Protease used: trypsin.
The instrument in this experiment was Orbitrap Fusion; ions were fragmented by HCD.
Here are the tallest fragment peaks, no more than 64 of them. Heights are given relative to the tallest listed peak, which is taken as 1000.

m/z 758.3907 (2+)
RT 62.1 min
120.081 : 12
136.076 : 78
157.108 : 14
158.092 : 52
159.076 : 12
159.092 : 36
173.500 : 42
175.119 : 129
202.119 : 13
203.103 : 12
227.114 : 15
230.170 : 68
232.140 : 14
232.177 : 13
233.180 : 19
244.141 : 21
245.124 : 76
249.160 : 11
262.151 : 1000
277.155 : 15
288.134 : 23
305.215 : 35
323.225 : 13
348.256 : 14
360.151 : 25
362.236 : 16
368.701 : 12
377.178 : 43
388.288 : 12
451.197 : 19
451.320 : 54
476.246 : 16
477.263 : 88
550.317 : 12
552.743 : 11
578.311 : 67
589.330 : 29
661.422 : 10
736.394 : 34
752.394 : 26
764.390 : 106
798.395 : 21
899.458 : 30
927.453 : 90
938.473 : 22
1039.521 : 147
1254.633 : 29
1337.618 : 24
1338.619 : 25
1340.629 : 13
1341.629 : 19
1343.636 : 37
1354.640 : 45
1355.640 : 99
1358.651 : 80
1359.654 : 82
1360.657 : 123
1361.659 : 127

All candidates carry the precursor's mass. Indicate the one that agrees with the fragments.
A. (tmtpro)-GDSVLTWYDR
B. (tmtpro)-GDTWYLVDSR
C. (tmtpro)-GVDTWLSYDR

B
b and y ions that find a matching peak: 4 for A, 14 for B and 2 for C.

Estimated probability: 0.99
Fragment matches: immonium Y (136.076), y1-H2O (157.108), y1-NH3 (158.092), immonium W (159.092), y1 (175.119), y2-H2O (244.141), y2-NH3 (245.124), internal YL-CO (249.160), y2 (262.151), internal YL (277.155), internal TW (288.134), whole tag (305.215), y3-NH3 (360.151), b1 (362.236), y3 (377.178), internal TWY (451.197), y4 (476.246), b2 (477.263), a3 (550.317), b3 (578.311), y5 (589.330), a4 (736.394), y6 (752.394), b4 (764.390), a5 (899.458), b5 (927.453), y7 (938.473), y8 (1039.521), b8 (1254.633)